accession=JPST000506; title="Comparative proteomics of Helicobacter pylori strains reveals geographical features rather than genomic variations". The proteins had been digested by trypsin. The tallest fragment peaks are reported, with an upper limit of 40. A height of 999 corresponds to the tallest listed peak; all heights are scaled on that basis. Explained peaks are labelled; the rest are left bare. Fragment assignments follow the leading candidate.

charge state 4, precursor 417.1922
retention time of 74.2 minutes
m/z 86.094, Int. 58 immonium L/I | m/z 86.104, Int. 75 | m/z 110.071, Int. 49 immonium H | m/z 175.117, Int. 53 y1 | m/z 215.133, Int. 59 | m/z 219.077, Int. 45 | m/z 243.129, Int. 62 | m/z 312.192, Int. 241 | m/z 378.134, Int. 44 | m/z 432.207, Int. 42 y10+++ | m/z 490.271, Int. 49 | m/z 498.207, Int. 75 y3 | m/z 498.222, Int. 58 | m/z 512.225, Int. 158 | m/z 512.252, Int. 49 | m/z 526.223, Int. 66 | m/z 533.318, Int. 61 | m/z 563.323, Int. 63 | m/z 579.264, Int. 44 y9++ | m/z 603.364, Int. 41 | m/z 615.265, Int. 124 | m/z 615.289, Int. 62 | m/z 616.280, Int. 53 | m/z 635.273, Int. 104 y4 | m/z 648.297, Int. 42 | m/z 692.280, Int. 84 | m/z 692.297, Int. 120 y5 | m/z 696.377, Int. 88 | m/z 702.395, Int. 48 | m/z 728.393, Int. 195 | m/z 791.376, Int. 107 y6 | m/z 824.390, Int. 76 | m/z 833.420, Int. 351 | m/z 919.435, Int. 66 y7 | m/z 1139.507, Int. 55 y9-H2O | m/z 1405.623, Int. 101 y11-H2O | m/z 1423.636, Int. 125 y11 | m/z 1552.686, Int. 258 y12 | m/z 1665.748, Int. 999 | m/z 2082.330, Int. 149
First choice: IEEHTHQVGHC[+57.0215]YR
Confidence in the match: 99%
Next best: none in contention
Modifications: carbamidomethylation on C11
Molecular formula: C70H104N24O22S
Monoisotopic mass: 1664.7478 Da
Precursor error: -4.8 ppm
Intensity explained: 27%
Backbone bonds with an ion: 10 of 12
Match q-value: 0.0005
Source protein: Valine--tRNA ligase (valS, P56000)
Location: 340-352
Neutral mass: 1664.740 Da
Residues whose order the peaks leave open: T5-H6, C11-Y12